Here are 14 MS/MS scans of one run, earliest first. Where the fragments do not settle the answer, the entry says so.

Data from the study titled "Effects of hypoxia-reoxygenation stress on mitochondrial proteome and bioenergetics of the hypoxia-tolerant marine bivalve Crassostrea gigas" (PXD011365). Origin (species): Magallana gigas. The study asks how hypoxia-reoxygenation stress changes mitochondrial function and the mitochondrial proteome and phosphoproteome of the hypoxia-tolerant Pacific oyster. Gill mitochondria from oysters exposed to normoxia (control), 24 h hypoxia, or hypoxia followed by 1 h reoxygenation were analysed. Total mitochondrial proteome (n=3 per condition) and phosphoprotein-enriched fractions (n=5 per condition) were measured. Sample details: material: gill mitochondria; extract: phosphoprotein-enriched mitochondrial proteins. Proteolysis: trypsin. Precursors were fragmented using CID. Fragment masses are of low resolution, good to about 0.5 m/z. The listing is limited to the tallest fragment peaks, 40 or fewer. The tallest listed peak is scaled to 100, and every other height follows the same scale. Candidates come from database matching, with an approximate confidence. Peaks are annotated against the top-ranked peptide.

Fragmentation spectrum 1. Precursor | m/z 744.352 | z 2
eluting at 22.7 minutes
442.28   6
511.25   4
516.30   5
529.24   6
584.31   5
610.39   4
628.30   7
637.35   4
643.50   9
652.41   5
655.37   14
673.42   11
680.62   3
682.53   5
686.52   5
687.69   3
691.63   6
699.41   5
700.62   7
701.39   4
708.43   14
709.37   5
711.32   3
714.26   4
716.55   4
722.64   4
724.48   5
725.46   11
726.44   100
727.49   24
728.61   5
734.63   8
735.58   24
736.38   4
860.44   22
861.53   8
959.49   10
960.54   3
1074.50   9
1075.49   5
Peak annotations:
| m/z | ion |
|---|---|
| 860.44 | y8 |
| 959.49 | y9 +V |
| 1074.50 | y10 +D |
| 652.41 | y12²⁺ +TQ |
| 529.24 | b5 |
| 628.30 | b6 +V |
| 643.50 | y12-H2O²⁺ |
| 511.25 | b5-H2O |
| 610.39 | b6-H2O |
| 724.48 | b7-H2O |
| 725.46 | b7-NH3 |
| 735.58 | prec-H2O²⁺ |
| 861.53 | y8 M+1 |
| 960.54 | y9 M+1 |
| 1075.49 | y10 M+1 |
Candidate: SPTQDVNPSSQEAK
Confidence in the match: fairly high

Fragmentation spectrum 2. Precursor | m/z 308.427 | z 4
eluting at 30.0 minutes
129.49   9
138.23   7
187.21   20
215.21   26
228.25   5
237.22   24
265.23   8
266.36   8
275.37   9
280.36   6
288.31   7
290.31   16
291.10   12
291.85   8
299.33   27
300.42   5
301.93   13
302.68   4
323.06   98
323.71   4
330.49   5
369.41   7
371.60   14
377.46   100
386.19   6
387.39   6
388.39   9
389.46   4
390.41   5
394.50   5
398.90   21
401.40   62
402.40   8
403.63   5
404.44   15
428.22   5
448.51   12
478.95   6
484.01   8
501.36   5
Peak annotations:
| m/z | ion |
|---|---|
| 275.37 | y2 +KK |
| 301.93 | y5²⁺ +VLD |
| 398.90 | y7²⁺ +HG |
| 266.36 | y7³⁺ |
| 448.51 | y8²⁺ +V |
| 299.33 | y8³⁺ |
| 484.01 | y9²⁺ +A |
| 323.06 | y9³⁺ |
| 377.46 | y10³⁺ +Y |
| 265.23 | b2 +TY |
| 478.95 | b9²⁺ |
| 237.22 | a2 |
Candidate: TYAVHGVLDKK
Confidence in the match: fairly high

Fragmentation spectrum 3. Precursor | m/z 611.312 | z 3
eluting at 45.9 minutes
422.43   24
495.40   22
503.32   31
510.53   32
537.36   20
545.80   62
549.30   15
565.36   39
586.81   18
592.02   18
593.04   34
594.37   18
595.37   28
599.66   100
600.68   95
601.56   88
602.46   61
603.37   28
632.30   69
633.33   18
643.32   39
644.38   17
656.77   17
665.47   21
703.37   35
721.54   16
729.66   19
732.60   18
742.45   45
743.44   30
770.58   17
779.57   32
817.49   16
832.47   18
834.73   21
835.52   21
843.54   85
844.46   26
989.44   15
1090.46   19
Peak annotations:
| m/z | ion |
|---|---|
| 503.32 | y4 |
| 632.30 | y5 +E |
| 703.37 | y6 +A |
| 817.49 | y7 +N |
| 989.44 | y9 +GD |
| 495.40 | y9²⁺ |
| 1090.46 | y10 +T |
| 545.80 | y10²⁺ |
| 595.37 | y11²⁺ +V |
| 643.32 | b5 |
| 742.45 | b6 +V |
| 422.43 | b7²⁺ +T |
| 565.36 | b10²⁺ +GDN |
| 665.47 | b12²⁺ +AE |
| 779.57 | b14²⁺ +EV |
| 592.02 | b11-H2O²⁺ |
| 770.58 | b14-H2O²⁺ |
| 843.54 | b7 or b15²⁺ |
| 633.33 | y5 M+1 |
| 644.38 | b5 M+1 |
Candidate: KLQC[Carbamidomethyl]IVTGDNAEEVQK
Confidence in the match: high

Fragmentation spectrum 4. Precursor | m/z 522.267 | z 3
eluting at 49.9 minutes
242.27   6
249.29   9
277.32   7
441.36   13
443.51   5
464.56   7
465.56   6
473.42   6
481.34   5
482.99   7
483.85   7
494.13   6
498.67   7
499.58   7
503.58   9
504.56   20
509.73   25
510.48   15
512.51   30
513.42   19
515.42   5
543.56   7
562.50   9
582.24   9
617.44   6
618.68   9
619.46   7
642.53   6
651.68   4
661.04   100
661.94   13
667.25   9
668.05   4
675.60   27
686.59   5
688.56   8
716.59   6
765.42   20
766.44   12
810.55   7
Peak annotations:
| m/z | ion |
|---|---|
| 473.42 | y4 |
| 562.50 | y9²⁺ |
| 618.68 | y10²⁺ +L |
| 675.60 | y11²⁺ +L |
| 481.34 | b8²⁺ |
| 582.24 | b10²⁺ +MA |
Candidate: SQLLHMHNMALNR
Confidence in the match: fairly high

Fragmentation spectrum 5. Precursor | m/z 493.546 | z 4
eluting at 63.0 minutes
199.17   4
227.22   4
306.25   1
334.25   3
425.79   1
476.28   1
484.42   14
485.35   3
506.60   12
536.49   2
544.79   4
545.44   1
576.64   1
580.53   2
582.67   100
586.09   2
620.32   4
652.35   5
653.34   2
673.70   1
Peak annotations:
| m/z | ion |
|---|---|
| 506.60 | y14³⁺ |
| 544.79 | y15³⁺ +D |
| 582.67 | y16³⁺ +L |
| 620.32 | y17³⁺ +I |
| 227.22 | b2 +II |
| 199.17 | a2 |
Candidate: IILDPTLEPKPKPVSPAR
Confidence in the match: fairly high

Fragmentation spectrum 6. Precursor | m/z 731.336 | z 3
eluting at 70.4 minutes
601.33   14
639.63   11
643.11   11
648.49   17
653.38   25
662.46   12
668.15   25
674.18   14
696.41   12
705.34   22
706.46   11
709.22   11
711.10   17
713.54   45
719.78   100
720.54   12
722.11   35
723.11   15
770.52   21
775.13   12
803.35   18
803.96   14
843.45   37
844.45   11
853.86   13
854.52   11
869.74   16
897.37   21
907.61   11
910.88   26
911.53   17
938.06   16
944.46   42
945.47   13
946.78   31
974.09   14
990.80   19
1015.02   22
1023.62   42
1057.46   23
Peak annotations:
| m/z | ion |
|---|---|
| 653.38 | y5 |
| 897.37 | y7 +DE |
| 1057.46 | y8 +C[Carbamidomethyl] |
| 907.61 | b8 |
| 648.49 | b11²⁺ +NNC[Carbamidomethyl] |
| 770.52 | b13²⁺ +DE |
| 974.09 | b16²⁺ +PM[Oxidation]Y |
| 1023.62 | b17²⁺ +V |
| 705.34 | b6-H2O |
| 706.46 | b6-H2O M+1 |
Candidate: QAHLC[Carbamidomethyl]ILANNC[Carbamidomethyl]DEPM[Oxidation]YVK
Confidence in the match: fairly high

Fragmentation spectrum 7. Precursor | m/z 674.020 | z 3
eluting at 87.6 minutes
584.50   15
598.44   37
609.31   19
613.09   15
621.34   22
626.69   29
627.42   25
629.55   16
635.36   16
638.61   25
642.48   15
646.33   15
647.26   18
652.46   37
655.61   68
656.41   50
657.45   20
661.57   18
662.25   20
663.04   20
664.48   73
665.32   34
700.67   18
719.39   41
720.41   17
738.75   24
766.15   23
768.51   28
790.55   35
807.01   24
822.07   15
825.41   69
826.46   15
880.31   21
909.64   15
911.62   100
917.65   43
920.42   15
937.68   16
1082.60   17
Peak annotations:
| m/z | ion |
|---|---|
| 621.34 | y6 |
| 768.51 | y7 +F |
| 825.41 | y8 +G |
| 790.55 | y15²⁺ |
| 911.62 | y17²⁺ +EL |
| 1082.60 | b10 |
| 598.44 | b11²⁺ +L |
| 700.67 | b13²⁺ +GF |
| 807.01 | b15²⁺ +NV |
| 937.68 | b18²⁺ +M[Oxidation]GG |
| 826.46 | y8 M+1 |
Candidate: VVELPKTEEGLGFNVM[Oxidation]GGK
Confidence in the match: high

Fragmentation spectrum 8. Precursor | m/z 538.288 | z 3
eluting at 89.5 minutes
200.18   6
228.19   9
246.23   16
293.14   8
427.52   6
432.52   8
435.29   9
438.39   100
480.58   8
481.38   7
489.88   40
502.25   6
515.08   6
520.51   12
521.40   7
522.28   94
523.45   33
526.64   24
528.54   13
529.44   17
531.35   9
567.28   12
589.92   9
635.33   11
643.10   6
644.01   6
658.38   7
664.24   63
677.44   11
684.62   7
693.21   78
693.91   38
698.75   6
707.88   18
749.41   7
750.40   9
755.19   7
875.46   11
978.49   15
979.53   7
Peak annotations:
| m/z | ion |
|---|---|
| 435.29 | y3 +LM[Oxidation]R |
| 522.28 | y4 +S |
| 635.33 | y5 +I |
| 750.40 | y6 +D |
| 643.10 | y11²⁺ |
| 693.21 | y12²⁺ +T |
| 228.19 | b2 +NL |
| 749.41 | b7 |
| 978.49 | b9 +ND |
| 489.88 | b9²⁺ |
| 589.92 | b11²⁺ +IS |
| 200.18 | a2 |
| 523.45 | y4 M+1 |
| 979.53 | b9 M+1 |
Candidate: NLTHLGLNDISLM[Oxidation]R
Confidence in the match: high

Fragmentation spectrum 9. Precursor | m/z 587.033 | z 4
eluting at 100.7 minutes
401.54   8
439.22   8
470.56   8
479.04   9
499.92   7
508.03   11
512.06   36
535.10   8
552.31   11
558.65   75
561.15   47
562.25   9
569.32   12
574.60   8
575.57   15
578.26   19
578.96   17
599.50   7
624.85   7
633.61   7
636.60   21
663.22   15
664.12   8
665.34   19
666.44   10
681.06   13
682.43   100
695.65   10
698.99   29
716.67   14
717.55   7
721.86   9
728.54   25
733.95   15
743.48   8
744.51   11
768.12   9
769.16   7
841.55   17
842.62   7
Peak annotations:
| m/z | ion |
|---|---|
| 663.22 | y5 |
| 599.50 | y9²⁺ |
| 728.54 | y11²⁺ +EE |
| 561.15 | y13³⁺ +PK |
| 636.60 | y15³⁺ +LI |
| 682.43 | y16³⁺ +H |
| 439.22 | b3 +DWH |
| 552.31 | b4 +L |
| 665.34 | b5 +I |
| 733.95 | b17³⁺ |
| 666.44 | b5 M+1 |
Candidate: DWHLIPKEEEEEFC[Carbamidomethyl]KIDK
Confidence in the match: high

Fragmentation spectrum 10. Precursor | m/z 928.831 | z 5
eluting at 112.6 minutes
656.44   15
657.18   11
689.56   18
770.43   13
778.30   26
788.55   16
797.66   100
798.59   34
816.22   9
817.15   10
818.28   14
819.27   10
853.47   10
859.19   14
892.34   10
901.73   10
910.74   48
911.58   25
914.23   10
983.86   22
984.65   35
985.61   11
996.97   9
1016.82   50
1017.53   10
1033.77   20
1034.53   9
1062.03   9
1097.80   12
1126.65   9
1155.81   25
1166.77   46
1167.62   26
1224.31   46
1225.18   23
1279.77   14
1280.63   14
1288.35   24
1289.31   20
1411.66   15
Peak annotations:
| m/z | ion |
|---|---|
| 818.28 | y7 |
| 996.97 | y17²⁺ |
| 1166.77 | y20²⁺ +PLE |
| 778.30 | y20³⁺ |
| 1224.31 | y21²⁺ +D |
| 1288.35 | y22²⁺ +Q |
| 859.19 | y22³⁺ |
| 892.34 | y23³⁺ +V |
| 1016.82 | y26³⁺ +PEF |
| 770.43 | b6 |
| 797.66 | b14²⁺ |
| 910.74 | b16²⁺ +PE |
| 1033.77 | b18²⁺ +FV |
| 1097.80 | b19²⁺ +Q |
Candidate: EIFHNEGIHSTSIQPEFVQDPLEEGEENKTNC[Carbamidomethyl]ILEC[Carbamidomethyl]GPDK
Confidence in the match: low

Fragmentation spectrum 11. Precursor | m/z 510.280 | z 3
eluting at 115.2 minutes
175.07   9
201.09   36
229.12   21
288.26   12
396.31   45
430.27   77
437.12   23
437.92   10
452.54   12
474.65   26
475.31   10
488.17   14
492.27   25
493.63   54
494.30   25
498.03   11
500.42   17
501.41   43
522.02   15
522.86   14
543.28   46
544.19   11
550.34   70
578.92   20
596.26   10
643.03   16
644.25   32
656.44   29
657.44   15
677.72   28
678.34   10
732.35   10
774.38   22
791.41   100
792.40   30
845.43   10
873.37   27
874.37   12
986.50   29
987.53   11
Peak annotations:
| m/z | ion |
|---|---|
| 430.27 | y4 |
| 543.28 | y5 +I |
| 656.44 | y6 +L |
| 774.38 | b7 |
| 873.37 | b8 +V |
| 437.12 | b8²⁺ |
| 986.50 | b9 +L |
| 493.63 | b9²⁺ |
| 550.34 | b10²⁺ +I |
| 578.92 | b11²⁺ +G |
| 544.19 | y5 M+1 |
| 657.44 | y6 M+1 |
| 874.37 | b8 M+1 |
| 987.53 | b9 M+1 |
Candidate: YEIPVGDVLIGEPK
Confidence in the match: fairly high

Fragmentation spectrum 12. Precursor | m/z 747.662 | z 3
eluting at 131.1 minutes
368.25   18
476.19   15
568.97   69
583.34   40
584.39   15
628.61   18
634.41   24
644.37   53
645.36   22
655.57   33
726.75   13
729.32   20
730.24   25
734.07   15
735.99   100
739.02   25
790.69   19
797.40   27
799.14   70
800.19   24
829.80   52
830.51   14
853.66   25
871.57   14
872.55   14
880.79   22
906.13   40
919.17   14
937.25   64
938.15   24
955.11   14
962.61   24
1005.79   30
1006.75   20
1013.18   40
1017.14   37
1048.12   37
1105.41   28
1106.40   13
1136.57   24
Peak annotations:
| m/z | ion |
|---|---|
| 634.41 | y5 |
| 797.40 | y6 +Y |
| 1136.57 | y9 +PEI |
| 568.97 | y9²⁺ |
| 476.19 | b4 |
| 1105.41 | b9 |
| 955.11 | b16²⁺ |
| 1048.12 | b17²⁺ +W |
| 1106.40 | b9 M+1 |
Candidate: LC[Carbamidomethyl]SDPNC[Carbamidomethyl]EEPEIYGMLWK
Confidence in the match: low

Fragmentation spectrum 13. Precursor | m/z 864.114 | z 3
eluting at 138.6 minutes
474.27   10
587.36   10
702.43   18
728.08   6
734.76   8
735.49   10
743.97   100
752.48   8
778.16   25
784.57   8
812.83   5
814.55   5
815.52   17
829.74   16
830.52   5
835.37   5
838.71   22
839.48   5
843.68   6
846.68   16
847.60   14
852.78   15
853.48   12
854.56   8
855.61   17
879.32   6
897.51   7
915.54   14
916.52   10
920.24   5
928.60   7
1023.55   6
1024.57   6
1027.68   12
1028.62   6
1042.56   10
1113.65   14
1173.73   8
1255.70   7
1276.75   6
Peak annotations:
| m/z | ion |
|---|---|
| 752.48 | y6 |
| 853.48 | y7 +T |
| 1023.55 | y9 +GL |
| 838.71 | y16²⁺ |
| 915.54 | b9 |
| 728.08 | b15²⁺ |
| 784.57 | b16²⁺ +L |
| 920.24 | b19²⁺ +GLT |
| 1027.68 | b21²⁺ +NT |
| 735.49 | y6-NH3 |
| 835.37 | y7-H2O |
| 829.74 | y16-H2O²⁺ |
| 897.51 | b9-H2O |
| 854.56 | y7 M+1 |
| 916.52 | b9 M+1 |
Candidate: ELGAFGLQVPVDNGGLGLTNTQYAR
Confidence in the match: low

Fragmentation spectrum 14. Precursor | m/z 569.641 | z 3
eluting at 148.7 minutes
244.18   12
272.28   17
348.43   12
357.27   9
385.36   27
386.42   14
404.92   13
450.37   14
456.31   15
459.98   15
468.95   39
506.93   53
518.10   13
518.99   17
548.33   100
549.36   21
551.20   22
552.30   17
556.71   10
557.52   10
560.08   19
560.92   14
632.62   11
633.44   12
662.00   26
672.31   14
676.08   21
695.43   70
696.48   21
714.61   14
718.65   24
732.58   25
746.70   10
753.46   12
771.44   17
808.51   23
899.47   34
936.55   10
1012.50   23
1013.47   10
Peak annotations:
| m/z | ion |
|---|---|
| 272.28 | y2 +PR |
| 385.36 | y3 +I |
| 548.33 | y4 +Y |
| 695.43 | y5 +F |
| 348.43 | y5²⁺ |
| 808.51 | y6 +L |
| 404.92 | y6²⁺ |
| 936.55 | y7 +Q |
| 468.95 | y7²⁺ |
| 676.08 | y11²⁺ |
| 732.58 | y12²⁺ +I |
| 244.18 | b2 +DQ |
| 357.27 | b3 +I |
| 456.31 | b4 +V |
| 672.31 | b6 +DT |
| 771.44 | b7 +V |
| 899.47 | b8 +Q |
| 450.37 | b8²⁺ |
| 1012.50 | b9 +L |
| 506.93 | b9²⁺ |
| 662.00 | b11²⁺ +FY |
| 718.65 | b12²⁺ +I |
| 753.46 | b7-H2O |
| 549.36 | y4 M+1 |
| 696.48 | y5 M+1 |
| 1013.47 | b9 M+1 |
Candidate: DQIVDTVQLFYIPR
Confidence in the match: high